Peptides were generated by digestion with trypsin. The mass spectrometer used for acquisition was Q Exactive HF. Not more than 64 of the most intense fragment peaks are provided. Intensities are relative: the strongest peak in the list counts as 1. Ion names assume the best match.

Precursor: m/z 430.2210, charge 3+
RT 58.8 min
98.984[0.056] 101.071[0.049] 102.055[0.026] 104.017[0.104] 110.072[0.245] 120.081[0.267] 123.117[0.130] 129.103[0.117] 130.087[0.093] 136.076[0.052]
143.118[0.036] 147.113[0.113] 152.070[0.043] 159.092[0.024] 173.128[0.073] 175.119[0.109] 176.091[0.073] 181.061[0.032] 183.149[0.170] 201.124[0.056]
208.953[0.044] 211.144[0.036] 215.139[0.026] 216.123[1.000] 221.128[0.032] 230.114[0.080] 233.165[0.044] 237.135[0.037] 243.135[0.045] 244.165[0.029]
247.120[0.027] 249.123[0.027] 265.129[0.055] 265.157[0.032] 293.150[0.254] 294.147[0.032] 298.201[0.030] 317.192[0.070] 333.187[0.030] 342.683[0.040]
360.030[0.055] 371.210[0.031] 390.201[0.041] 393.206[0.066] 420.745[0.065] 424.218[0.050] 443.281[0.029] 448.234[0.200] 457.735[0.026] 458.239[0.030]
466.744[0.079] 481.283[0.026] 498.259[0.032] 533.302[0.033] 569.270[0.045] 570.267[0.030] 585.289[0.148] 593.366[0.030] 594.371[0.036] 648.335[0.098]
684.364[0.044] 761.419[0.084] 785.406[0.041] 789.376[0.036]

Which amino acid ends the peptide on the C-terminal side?
Arginine (R).

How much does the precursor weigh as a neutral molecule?
In daltons, 1287.641, from (m/z − 1.00728) × 3.

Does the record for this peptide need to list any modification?
No, none to report.

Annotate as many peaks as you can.
ion	m/z
y1	175.119
y3	317.192
y4	448.234
y5	585.289
y5(2+)	293.150
y6	684.364
y6(2+)	342.683
y7	785.406
y7(2+)	393.206
y8(2+)	466.744
y8-H2O(2+)	457.735
a1	101.071
precursor-H2O(3+)	424.218
immonium H	110.072
immonium F	120.081
y8-H2O(2+) isotope	458.239

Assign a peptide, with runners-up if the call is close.
QDLFTVHMAAR
ID confidence: 0.99
Competing matches: none in contention

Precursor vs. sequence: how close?
The theoretical value, m/z 430.2204, yields a relative error of +1.4 ppm.